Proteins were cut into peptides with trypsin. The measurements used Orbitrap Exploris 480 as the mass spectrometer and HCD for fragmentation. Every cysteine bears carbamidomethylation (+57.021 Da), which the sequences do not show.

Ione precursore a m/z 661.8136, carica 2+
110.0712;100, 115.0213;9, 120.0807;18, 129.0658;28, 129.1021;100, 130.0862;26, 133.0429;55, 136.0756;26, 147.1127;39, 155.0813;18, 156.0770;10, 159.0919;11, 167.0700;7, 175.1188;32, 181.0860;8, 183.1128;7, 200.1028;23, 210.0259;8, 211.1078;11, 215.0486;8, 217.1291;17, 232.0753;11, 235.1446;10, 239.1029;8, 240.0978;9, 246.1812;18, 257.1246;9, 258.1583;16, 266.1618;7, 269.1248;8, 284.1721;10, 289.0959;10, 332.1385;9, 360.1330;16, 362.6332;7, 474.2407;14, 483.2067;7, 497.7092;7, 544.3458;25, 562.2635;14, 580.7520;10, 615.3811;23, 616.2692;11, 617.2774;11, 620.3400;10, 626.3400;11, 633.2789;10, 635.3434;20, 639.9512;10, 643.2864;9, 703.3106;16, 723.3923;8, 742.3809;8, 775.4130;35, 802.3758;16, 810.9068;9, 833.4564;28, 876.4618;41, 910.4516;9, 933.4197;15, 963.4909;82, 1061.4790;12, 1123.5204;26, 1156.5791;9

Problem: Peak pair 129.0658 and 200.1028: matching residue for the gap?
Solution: The step is 71.0370; alanine (A) has residue mass 71.0371 and matches it.

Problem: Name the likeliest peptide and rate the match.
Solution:
- AGACSTCAGQIVK (confidence 0.99)

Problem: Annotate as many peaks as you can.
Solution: 147.1127 (y1+), 246.1812 (y2+), 544.3458 (y5+), 615.3811 (y6+), 775.4130 (y7+), 876.4618 (y8+), 963.4909 (y9+), 1123.5204 (y10+), 562.2635 (y10++), 129.0658 (b2+), 200.1028 (b3+), 360.1330 (b4+), 129.1021 (y1-H2O+), 130.0862 (y1-NH3+), 332.1385 (a4+), 257.1246 (AGQ internal), 289.0959 (GAC internal), 133.0429 (immonium C(cam))

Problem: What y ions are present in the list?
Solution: y1, y2, y5, y6, y7, y8, y9 and y10.